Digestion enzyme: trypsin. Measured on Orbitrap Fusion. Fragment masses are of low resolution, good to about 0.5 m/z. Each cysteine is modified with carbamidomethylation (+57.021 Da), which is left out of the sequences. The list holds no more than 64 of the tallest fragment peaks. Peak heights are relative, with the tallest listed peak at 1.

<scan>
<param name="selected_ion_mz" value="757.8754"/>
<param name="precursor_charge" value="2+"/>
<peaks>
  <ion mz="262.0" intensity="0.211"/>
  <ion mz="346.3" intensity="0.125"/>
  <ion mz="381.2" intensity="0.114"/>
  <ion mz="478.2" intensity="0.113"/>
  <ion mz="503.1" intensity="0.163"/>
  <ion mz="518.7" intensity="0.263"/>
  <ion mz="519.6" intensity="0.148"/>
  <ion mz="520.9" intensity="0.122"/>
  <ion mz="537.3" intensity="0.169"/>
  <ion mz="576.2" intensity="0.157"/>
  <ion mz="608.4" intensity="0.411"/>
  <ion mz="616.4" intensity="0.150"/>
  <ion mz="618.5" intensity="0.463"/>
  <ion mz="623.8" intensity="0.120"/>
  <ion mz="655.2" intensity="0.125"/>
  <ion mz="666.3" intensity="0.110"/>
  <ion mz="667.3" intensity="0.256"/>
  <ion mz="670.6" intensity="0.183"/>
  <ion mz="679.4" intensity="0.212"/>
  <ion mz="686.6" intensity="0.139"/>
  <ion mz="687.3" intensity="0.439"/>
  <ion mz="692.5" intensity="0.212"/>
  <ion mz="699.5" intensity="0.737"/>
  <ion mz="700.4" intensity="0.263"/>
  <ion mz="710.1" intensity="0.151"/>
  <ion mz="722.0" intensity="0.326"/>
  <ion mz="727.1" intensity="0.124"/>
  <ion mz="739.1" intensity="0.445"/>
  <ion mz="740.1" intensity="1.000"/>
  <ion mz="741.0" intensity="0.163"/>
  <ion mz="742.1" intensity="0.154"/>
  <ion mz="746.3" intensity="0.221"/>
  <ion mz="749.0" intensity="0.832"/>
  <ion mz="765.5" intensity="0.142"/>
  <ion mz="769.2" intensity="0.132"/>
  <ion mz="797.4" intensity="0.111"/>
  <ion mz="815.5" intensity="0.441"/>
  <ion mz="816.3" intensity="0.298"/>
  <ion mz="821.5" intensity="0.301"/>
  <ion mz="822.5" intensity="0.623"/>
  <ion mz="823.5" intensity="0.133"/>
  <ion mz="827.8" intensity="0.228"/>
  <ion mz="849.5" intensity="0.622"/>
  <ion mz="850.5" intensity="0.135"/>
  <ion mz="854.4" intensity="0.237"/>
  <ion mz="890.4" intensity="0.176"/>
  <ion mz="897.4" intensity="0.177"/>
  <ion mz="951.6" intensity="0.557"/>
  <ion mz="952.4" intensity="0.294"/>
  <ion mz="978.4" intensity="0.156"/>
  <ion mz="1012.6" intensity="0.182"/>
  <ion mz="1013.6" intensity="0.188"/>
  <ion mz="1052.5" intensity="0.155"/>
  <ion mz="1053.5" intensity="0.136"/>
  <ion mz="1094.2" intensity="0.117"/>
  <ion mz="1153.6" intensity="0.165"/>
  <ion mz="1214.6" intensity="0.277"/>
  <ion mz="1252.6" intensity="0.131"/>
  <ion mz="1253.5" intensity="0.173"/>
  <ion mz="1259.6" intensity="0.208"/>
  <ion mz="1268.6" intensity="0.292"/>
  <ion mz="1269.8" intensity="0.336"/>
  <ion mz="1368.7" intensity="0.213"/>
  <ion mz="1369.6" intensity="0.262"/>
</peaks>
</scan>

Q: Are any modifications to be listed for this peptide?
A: No, there is none to report.

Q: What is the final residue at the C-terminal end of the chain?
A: K (lysine).

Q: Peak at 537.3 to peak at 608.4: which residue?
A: Measured gap 71.1 versus residue mass 71.0: a match to alanine (A).

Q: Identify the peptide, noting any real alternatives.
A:
* ANDTTYGLAAGVFSK - confident

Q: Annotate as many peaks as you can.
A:
y3+	381.2
b5+	503.1
y5+	537.3
y6+	608.4
b6+	666.3
y7+	679.4
precursor-H2O++	749.0
y9+	849.5
y9+ 13C	850.5
b9-NH3+	890.4
b10+	978.4
y10+	1012.6
y12+	1214.6
b14+	1368.7

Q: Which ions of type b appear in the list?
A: b5, b6, b10 and b14.

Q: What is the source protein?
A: Aldehyde dehydrogenase domain-containing protein (KP509_01G030900, A0A8T2VBX4), residues 489 to 503.

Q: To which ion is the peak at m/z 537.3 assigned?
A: m/z 537.3 corresponds to y5+, i.e. the last 5 residues (GVFSK), charge 1+.